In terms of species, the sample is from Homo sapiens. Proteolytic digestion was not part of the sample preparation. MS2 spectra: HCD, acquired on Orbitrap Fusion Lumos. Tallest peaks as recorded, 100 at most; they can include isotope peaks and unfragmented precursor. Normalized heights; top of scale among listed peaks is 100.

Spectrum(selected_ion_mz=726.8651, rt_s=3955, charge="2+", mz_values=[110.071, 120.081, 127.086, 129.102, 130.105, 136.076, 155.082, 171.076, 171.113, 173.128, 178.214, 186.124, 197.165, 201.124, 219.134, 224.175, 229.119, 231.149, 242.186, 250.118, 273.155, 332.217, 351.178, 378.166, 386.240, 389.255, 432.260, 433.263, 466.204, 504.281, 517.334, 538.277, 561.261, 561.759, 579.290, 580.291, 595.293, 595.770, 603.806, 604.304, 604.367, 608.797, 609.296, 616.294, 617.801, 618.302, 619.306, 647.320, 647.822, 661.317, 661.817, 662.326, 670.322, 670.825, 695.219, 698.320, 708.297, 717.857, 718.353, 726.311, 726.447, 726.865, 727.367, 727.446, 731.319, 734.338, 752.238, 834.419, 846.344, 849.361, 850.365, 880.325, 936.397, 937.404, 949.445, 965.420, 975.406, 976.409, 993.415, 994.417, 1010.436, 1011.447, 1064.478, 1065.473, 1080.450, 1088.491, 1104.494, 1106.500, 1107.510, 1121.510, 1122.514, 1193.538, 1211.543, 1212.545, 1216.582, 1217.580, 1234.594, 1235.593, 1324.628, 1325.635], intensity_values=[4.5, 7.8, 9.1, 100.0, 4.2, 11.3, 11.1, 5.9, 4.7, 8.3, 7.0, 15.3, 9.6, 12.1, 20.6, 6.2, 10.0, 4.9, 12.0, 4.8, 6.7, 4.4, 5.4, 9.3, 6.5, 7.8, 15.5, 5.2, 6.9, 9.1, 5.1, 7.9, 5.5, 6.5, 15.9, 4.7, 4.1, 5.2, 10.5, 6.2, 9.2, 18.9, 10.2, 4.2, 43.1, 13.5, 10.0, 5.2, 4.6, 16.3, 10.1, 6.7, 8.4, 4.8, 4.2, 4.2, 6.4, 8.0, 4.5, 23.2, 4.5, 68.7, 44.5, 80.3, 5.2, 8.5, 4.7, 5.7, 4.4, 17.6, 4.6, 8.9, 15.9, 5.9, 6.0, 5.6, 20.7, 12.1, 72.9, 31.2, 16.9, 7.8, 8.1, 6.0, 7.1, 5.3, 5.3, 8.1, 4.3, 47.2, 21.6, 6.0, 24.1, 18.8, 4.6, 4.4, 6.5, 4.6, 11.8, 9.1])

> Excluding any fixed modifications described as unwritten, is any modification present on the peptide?
No reportable modification.

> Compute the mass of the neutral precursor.
It is 1451.716 Da, since (m/z − 1.00728) × 2 gives that value.

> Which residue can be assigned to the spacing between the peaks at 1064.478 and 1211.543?
The interval measures 147.065 and matches phenylalanine (F), residue mass 147.068.

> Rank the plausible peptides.
KLFDDDDSGKISL
Confidence in the match: 99%
Alternative assignments: none in contention

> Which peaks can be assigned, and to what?
120.08 = F immonium; 186.12 = int GK; 201.12 = y2-H2O; 219.13 = y2; 224.18 = b2-H2O; 242.19 = b2; 273.16 = int SGK; 332.22 = y3; 386.24 = int SGKI; 389.26 = b3; 504.28 = b4; 517.33 = y5; 561.26 = b10 2+; 561.76 = b10 2+ isotope; 604.37 = y6; 608.80 = b11-H2O 2+; 609.30 = b11-H2O 2+ isotope; 617.80 = b11 2+; 618.30 = b11 2+ isotope; 661.32 = b12 2+; 661.82 = b12 2+ isotope; 717.86 = precursor-H2O 2+; 718.35 = precursor-H2O 2+ isotope; 726.87 = precursor 2+; 727.37 = precursor 2+ isotope; 734.34 = b6; 834.42 = y8; 849.36 = b7; 850.37 = b7 isotope; 936.40 = b8; 937.40 = b8 isotope; 949.45 = y9; 965.42 = a9; 975.41 = b9-H2O; 976.41 = b9-H2O isotope; 993.42 = b9; 994.42 = b9 isotope; 1064.48 = y10; 1065.47 = y10 isotope; 1104.49 = b10-NH3; 1121.51 = b10; 1122.51 = b10 isotope; 1193.54 = y11-H2O; 1211.54 = y11; 1212.55 = y11 isotope; 1216.58 = b11-H2O; 1217.58 = b11-H2O isotope; 1234.59 = b11; 1235.59 = b11 isotope; 1324.63 = y12; 1325.64 = y12 isotope